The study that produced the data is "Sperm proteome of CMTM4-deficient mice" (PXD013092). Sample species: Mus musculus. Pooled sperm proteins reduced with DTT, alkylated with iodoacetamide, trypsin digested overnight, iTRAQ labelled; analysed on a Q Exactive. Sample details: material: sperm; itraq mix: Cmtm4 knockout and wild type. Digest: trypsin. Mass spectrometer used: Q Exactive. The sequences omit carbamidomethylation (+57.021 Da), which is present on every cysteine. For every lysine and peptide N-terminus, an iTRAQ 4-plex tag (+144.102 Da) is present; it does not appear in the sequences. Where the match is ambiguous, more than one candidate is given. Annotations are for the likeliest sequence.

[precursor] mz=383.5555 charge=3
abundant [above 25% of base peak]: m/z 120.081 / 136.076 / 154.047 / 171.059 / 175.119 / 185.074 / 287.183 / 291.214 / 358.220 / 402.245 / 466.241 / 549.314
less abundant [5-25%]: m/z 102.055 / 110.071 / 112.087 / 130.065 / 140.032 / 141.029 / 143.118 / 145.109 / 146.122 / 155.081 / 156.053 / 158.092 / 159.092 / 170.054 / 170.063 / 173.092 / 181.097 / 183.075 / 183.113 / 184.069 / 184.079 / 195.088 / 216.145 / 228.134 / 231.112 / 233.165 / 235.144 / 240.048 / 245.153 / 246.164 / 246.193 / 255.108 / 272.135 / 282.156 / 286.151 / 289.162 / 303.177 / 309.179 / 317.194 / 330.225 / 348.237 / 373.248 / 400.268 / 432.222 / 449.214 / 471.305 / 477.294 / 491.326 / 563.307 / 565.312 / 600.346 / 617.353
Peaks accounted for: 358.220 = b3; 120.081 = Imm-F; 175.119 = y1; 402.245 = y3; 287.183 = b2; 549.314 = y4; 272.135 = y2-NH3; 330.225 = a3; 145.109 = intact tag; 102.055 = Imm-E; 289.162 = y2; 471.305 = b4; 216.145 = b1; 158.092 = y1-NH3; 112.087 = Imm-R-NH3; 600.346 = b5
Rank 1: AAALEFLNR 99%
Modifications: only the fixed ones; Precursor mass error: -2.1 ppm; Matched intensity: 39%; From protein: Stress-induced-phosphoprotein 1 (Stip1, Q60864); Measured neutral mass: 1147.645 Da; Residues whose order the peaks leave open: none